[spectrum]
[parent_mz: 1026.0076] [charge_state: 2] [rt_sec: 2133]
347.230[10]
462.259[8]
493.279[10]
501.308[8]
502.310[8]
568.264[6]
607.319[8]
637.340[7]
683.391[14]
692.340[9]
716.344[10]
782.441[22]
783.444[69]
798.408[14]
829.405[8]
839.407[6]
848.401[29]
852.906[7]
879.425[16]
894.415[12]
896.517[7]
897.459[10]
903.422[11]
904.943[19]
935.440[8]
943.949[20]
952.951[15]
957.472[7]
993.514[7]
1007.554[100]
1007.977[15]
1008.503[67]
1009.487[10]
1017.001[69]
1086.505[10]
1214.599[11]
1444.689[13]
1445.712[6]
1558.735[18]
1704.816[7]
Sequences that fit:
#1 EILHNTEKEQHTEDTVK - confident
Chemical formula: C86H139N25O33 | Error: +1.9 ppm | Share of listed intensity explained: 42% | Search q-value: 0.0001 | Source protein: Leucine-rich repeat flightless-interacting protein 1 (LRRFIP1, Q32MZ4) | Organism: Homo sapiens | Measured neutral mass: 2050.001 Da
Labelled peaks:
347.230: y3
462.259: y4
692.340: y6
829.405: y7
957.472: y8
1086.505: y9
1214.599: y10
1444.689: y12
1558.735: y13
848.401: y14²⁺
904.943: y15²⁺
493.279: b4
607.319: b5
852.906: b14²⁺
903.422: b15²⁺
952.951: b16²⁺
839.407: y14-H2O²⁺
894.415: b15-H2O²⁺
943.949: b16-H2O²⁺
1017.001: prec-H2O²⁺

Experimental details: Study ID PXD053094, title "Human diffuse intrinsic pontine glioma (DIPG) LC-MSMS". The sample was obtained from Homo sapiens. The sample: material: anti-Flag immunoprecipitate from whole-cell lysate; extract: Flag affinity pull-down, SDS-PAGE gel bands. The digestion used trypsin. MS2 spectra: HCD, acquired on Q Exactive HF.